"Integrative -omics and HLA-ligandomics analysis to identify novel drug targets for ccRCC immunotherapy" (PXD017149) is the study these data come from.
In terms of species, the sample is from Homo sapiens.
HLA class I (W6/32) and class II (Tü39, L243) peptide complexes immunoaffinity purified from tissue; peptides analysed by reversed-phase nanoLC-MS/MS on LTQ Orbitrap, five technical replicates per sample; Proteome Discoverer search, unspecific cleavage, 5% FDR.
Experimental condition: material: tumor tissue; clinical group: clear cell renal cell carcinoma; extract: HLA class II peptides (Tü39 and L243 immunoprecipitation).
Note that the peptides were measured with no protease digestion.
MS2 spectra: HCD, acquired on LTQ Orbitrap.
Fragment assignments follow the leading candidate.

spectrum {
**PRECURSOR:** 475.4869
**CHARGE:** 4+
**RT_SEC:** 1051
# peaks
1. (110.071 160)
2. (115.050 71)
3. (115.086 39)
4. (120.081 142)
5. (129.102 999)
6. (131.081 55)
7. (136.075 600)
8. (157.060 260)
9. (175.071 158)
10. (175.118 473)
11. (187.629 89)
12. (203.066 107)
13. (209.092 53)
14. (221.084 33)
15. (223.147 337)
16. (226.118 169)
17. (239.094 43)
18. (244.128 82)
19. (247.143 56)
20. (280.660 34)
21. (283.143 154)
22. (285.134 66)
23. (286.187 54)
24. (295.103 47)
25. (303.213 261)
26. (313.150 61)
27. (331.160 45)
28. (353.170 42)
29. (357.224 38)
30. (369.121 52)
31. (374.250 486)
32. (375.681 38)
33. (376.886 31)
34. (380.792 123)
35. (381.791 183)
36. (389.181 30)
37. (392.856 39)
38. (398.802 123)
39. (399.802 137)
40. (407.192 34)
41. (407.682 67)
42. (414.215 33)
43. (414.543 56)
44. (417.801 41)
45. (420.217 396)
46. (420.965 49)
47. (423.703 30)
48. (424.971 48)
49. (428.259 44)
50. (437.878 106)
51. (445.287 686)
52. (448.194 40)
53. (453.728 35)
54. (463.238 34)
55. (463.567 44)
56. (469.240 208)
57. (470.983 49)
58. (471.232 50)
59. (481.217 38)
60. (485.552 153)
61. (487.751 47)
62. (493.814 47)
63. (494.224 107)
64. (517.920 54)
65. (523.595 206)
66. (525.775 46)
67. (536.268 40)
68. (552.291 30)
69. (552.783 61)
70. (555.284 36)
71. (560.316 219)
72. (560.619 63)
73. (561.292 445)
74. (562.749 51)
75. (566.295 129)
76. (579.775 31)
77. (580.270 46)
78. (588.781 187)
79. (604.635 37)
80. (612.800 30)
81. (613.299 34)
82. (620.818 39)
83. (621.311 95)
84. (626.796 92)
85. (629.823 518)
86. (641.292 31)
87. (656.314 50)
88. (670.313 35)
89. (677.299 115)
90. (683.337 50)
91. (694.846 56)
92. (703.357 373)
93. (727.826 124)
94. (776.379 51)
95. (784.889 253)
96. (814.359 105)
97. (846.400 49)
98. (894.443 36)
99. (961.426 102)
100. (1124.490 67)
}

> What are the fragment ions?
175.12,y1 +R
303.21,y2 +K
374.25,y3 +A
187.63,y3^2+
445.29,y4 +A
223.15,y4^2+
560.32,y5 +D
280.66,y5^2+
894.44,y8 +GNY
525.78,y9^2+ +R
561.29,y10^2+ +A
629.82,y11^2+ +H
420.22,y11^3+
703.36,y12^2+ +F
469.24,y12^3+
784.89,y13^2+ +Y
523.60,y13^3+
566.30,y14^3+ +K
424.97,y14^4+
604.64,y15^3+ +D
453.73,y15^4+
203.07,b2 +SD
331.16,b3 +K
494.22,b4 +Y
641.29,b5 +F
588.78,b10^2+
392.86,b10^3+
670.31,b11^2+ +Y
727.83,b12^2+ +D
485.55,b12^3+
286.19,y2-NH3
357.22,y3-NH3
428.26,y4-NH3
552.29,y10-H2O^2+
552.78,y10-NH3^2+
620.82,y11-H2O^2+
621.31,y11-NH3^2+
694.85,y12-NH3^2+
776.38,y13-NH3^2+
313.15,b3-H2O
579.78,b10-H2O^2+
580.27,b10-NH3^2+
175.07,a2
613.30,a5
470.98,p-H2O^4+
471.23,p-NH3^4+
244.13,internal-DK
285.13,internal-FH
407.19,internal-DKY
448.19,internal-YFH
110.07,imm H
120.08,imm F
136.08,imm Y

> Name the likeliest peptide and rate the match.
SDKYFHARGNYDAAKR
Assignment confidence: 0.99